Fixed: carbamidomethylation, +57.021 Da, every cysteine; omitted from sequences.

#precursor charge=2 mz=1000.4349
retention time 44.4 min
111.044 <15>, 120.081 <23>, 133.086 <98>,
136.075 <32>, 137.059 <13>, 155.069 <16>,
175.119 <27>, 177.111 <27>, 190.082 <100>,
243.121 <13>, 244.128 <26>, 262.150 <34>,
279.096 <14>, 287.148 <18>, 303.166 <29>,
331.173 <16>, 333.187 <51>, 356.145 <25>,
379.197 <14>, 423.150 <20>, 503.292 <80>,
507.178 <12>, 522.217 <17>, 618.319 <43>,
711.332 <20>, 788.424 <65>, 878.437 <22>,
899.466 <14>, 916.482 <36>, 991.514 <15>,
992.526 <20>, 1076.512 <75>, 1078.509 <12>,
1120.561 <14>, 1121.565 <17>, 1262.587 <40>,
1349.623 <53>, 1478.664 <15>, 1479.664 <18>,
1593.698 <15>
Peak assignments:
- y1 +R, 175.119
- y2 +S, 262.150
- y3 +A, 333.187
- y5 +GL, 503.292
- y6 +D, 618.319
- y8 +GL, 788.424
- y9 +Q, 916.482
- y10 +C, 1076.512
- y11 +W, 1262.587
- y12 +S, 1349.623
- y13 +E, 1478.664
- y14 +D, 1593.698
- b3 +VGS, 244.128
- b5 +YD, 522.217
- internal-YD, 279.096
- internal-GSYD, 423.150
- Imm-Y, 136.075
- y13 13C, 1479.664
Likeliest peptide: VGSYDESWCQGLDGLASR
Conf.: 0.90
Runners-up: none close
Modifications: only the fixed ones | Monoisotopic mass: 1998.8742 Da | Precursor error: -9.4 ppm | Intensity explained: 54% | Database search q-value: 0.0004 | Neutral mass: 1998.855 Da | Termini: one end was not made by the enzyme

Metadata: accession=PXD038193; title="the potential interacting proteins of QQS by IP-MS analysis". The sample originates from Arabidopsis thaliana. The proteins underwent trypsin digestion. MS instrument: LTQ | fragmentation: HCD.